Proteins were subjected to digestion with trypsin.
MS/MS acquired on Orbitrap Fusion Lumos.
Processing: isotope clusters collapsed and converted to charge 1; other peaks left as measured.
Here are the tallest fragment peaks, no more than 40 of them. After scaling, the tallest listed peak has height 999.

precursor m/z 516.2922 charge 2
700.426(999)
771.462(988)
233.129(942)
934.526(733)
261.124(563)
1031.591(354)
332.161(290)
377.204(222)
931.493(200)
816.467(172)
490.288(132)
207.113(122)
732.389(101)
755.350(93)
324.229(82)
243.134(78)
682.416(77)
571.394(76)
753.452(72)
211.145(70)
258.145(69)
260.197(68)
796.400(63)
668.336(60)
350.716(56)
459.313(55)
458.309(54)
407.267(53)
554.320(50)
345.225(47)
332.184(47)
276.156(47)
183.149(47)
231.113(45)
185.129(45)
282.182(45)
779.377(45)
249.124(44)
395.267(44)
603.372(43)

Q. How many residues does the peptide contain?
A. Residues: 9.

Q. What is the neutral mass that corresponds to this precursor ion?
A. A neutral mass of 1030.570 Da follows from (m/z − 1.00728) × 2.

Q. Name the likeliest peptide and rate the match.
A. {"PYAPLLTEK": 0.99}

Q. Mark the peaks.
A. 700.43 y6, 771.46 y7, 233.13 a2, 934.53 y8, 261.12 b2, 1031.59 prec, 332.16 b3, 377.20 y3, 490.29 y4, 324.23 PLL internal, 682.42 y6-18, 753.45 y7-18, 211.15 PL internal, 258.15 y2-18, 350.72 y6^2, 554.32 PLLTE internal, 276.16 y2, 183.15 PL-28 internal, 282.18 APL internal, 395.27 APLL internal, 603.37 y5

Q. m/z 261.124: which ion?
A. m/z 261.124 is b2: the first 2 residues (PY), charge 1+.

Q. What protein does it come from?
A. Retrograde regulation protein 2 (RTG2, P32608), residues 359 to 367.